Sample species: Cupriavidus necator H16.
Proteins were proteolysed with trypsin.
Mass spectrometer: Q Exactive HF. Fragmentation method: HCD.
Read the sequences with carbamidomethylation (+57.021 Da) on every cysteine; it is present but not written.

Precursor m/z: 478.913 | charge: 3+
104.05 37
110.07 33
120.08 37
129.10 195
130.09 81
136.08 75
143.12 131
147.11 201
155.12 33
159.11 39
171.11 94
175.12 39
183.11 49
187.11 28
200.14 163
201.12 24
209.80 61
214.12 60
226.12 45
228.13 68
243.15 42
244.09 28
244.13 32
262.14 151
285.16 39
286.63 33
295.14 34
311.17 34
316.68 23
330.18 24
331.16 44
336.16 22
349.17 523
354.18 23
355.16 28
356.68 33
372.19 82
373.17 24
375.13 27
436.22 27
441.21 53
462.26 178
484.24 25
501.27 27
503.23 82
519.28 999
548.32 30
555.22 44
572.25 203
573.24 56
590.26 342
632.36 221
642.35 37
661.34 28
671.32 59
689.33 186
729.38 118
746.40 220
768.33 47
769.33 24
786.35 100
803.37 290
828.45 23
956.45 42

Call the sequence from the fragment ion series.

The neutral mass of the precursor (m/z 478.913, 3+) is 1433.717 Da.

In the y series, reading runs from the C-terminus and begins at water plus a proton (19.018):
y1 147.11: +128.09 = K
y2 262.14: +115.03 = D
y3 349.17: +87.03 = S
y4 462.26: +113.09 = L/I
y5 519.28: +57.02 = G
y6 632.36: +113.08 = L/I
y7 746.40: +114.04 = N
The last y ion falls 688.32 short of MH+, which corresponds to a gap that this step does not resolve

b-ion series, N-terminus onward, starting at 1.007 (a proton):
b2 243.15: +242.14 = perhaps E + L/I, or K + N (order unknown)
b3 372.19: +129.04 = E
b4 503.23: +131.04 = M
b5 590.26: +87.03 = S
b6 689.33: +99.07 = V
b7 803.37: +114.04 = N

So far the sequence reads [gap 242.14]EMSVNLGLSDK, with masses in place of the unread parts. I and L are not distinguished.

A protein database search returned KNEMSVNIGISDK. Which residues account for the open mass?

- KN: calculated 242.138, observed 242.14
Its calculated mass is 1433.718 Da, and the precursor gives 1433.717.

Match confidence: 99%
Ion assignments:
imm M 104.05
y1-H2O 129.10
y1-NH3 130.09
internal IG-CO 143.12
y1 147.11
internal SV-CO 159.11
internal IG 171.11
internal IS-H2O 183.11
internal SV 187.11
internal NI-CO 200.14
internal IS 201.12
internal VN 214.12
b2-NH3 226.12
internal NI 228.13
b2 243.15
internal NE 244.09
y2-H2O 244.13
y2 262.14
internal NIG 285.16
b5-H2O 2+ 286.63
y6 2+ 316.68
y3-H2O 331.16
b6-H2O 2+ 336.16
y3 349.17
b3-H2O 354.18
b3-NH3 355.16
b3 372.19
internal GISD 373.17
internal NEM 375.13
y4 462.26
y5-H2O 501.27
b4 503.23
y5 519.28
b5-H2O 572.25
b5-NH3 573.24
b5 590.26
y6 632.36
a6 661.34
b6-H2O 671.32
b6 689.33
y7-NH3 729.38
y7 746.40
b7-NH3 786.35
b7 803.37
y8-NH3 828.45
b9-NH3 956.45